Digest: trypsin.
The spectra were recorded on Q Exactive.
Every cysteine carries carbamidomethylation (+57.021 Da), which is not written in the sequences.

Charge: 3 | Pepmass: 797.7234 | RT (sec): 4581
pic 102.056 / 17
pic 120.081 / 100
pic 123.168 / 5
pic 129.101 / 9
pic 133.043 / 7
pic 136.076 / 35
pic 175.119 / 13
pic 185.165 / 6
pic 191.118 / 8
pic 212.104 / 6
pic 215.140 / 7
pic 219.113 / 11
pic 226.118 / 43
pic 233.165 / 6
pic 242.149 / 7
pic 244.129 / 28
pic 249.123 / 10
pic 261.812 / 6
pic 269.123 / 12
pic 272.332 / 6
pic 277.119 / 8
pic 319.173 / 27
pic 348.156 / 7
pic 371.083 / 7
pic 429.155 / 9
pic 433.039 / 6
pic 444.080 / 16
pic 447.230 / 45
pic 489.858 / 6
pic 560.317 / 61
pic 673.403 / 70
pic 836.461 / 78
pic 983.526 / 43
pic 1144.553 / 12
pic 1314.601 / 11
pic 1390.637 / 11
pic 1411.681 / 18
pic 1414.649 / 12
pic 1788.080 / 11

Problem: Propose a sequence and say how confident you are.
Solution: GSVIFAEFEPGNCFYLIQSGR
How sure: very high, 99%

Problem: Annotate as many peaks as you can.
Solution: y1 (175.119); y3 (319.173); y4 (447.230); y5 (560.317); y6 (673.403); y7 (836.461); y8 (983.526); y12 (1411.681); b3 (244.129); b3-18 (226.118); int(FA-28) (191.118); int(FA) (219.113); int(IQ) (242.149); int(EF-28) (249.123); int(PGN) (269.123); int(EF) (277.119); int(FAE) (348.156); int(PGNC) (429.155); immonium E (102.056); immonium F (120.081); immonium C(cam) (133.043); immonium Y (136.076)

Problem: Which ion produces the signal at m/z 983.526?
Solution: Ion: y8. m/z: 983.526. Corresponds to the last 8 residues (FYLIQSGR), charge 1+.

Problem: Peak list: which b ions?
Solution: b3.

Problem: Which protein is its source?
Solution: Crp/Fnr family transcriptional regulator (FUT82_12825, A0A0B7H1V2, Treponema phagedenis), residues 18 to 38.

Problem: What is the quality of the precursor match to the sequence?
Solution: The calculated m/z comes out at 797.7194, for an error of +5.0 ppm.